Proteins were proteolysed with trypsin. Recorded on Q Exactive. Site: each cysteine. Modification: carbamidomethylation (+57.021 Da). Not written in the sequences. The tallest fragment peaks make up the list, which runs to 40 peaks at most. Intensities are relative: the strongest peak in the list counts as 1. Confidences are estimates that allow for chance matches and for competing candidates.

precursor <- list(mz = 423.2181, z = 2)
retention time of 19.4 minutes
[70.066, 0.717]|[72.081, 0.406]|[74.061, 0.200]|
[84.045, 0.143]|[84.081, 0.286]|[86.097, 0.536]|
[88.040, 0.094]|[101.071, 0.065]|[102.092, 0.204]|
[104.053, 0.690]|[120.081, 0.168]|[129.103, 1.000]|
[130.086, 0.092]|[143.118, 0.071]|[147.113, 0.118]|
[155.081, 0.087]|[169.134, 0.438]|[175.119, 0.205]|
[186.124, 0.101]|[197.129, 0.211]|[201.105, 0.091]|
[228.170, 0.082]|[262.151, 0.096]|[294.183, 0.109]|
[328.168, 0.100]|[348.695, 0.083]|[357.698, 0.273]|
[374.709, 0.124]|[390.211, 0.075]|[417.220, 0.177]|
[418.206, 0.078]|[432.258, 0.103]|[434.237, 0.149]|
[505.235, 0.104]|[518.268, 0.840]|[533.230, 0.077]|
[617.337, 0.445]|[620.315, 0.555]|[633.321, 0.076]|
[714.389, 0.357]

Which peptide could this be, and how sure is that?
MPVTGNAR (firm)

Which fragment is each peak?
70.066 = immonium P | 72.081 = immonium V | 74.061 = immonium T | 104.053 = immonium M | 169.134 = internal-PV-CO | 175.119 = y1 | 197.129 = internal-PV | 201.105 = a2 | 328.168 = b3 | 348.695 = y7-H2O++ | 357.698 = y7++ | 417.220 = y4 | 518.268 = y5 | 617.337 = y6 | 714.389 = y7

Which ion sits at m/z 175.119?
It is y1 at m/z 175.119: the last residue (R), charge 1+.

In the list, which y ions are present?
y1, y4, y5, y6 and y7.

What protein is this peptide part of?
Modulator of DNA gyrase family protein (DM43_2557, A0AA89CJ87, Burkholderia cepacia), residues 351 to 358 (not unique: other genes encoding it, 3).

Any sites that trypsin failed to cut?
Zero.